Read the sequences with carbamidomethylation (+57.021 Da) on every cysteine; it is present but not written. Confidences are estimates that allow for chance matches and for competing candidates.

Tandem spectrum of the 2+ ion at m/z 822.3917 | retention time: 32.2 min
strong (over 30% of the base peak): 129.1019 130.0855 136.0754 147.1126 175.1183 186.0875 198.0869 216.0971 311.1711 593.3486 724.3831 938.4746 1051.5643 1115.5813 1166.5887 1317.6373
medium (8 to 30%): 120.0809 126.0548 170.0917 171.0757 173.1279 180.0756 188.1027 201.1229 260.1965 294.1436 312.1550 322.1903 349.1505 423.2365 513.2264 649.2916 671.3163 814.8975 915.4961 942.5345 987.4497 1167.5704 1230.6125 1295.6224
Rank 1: YGQEDIDVMGLTFR
Match confidence: 99%
Other candidates: n/a
Mods: none
Chemical formula: C72H110N18O24S
Theoretical neutral mass: 1642.7661 Da
Explained intensity: 36%
Backbone bonds with an ion: 9 of 13
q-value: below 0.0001
From protein: S-arrestin (Sag, P20443)
Residues: 68-81
Taxon: Mus musculus
Observed mass: 1642.769 Da
Stretches of unproven order: Y1-Q3, D7-V8, G10-L11
What each peak is: immonium Y = 136.0754, y8 = 938.4746, y1 = 175.1183, y6 = 724.3831, y5 = 593.3486, y9 = 1051.5643, y10 = 1166.5887, y11 = 1295.6224, b3 = 349.1505, y3 = 423.2365, y2 = 322.1903, immonium F = 120.0809

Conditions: Organism: Mus musculus. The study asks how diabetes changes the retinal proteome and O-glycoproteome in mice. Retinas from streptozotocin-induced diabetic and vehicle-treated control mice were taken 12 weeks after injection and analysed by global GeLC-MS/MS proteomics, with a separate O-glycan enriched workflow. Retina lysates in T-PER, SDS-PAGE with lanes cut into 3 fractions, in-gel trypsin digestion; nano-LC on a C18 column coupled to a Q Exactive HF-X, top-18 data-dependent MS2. Recorded for this sample: strain: C57BL/6J; material: retina; extract: global proteome (no glycan enrichment). Digestion was done with trypsin. Precursors were fragmented using HCD.